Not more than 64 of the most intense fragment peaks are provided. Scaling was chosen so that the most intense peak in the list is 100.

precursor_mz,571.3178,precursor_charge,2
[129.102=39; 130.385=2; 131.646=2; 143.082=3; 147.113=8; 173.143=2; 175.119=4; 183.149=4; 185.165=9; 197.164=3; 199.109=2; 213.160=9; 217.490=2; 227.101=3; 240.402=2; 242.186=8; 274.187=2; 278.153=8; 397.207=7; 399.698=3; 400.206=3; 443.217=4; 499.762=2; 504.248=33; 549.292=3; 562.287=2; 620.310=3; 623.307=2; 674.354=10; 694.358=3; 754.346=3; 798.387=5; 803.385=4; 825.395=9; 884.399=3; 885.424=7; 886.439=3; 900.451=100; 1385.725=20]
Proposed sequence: KIPEAVPEMK
Match confidence: 0.99
PTMs: none; Calculated monoisotopic mass: 1140.6213 Da; Mass error: -0.2 ppm; Backbone bonds with an ion: 5 of 9; From protein: Proteasome-associated protein ECM29 homolog (LOC113495072, A0A7E5VME0); Protein's organism: Trichoplusia ni; Stretches of unproven order: K1-I2, P3-E4, A5-V6, P7-E8
Fragment annotation: 147.113 = y1, 278.153 = y2, 504.248 = y4, 674.354 = y6, 900.451 = y8, 242.186 = b2, 129.102 = y1-H2O, 199.109 = int(PE-CO), 227.101 = int(PE), 397.207 = int(PEAV), 623.307 = int(PEAVPE)

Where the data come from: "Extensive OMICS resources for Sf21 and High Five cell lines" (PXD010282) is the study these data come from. Species in the dataset: Spodoptera frugiperda and Trichoplusia ni. The sample: strain: High Five; material: cells; extract: tryptic peptides, high pH reversed-phase prefractionated; method: MaxQuant Andromeda peak list, HCD FTMS. The proteins had been digested by trypsin. Fragment peaks have been charge-reduced to 1+ wherever their charge could be determined.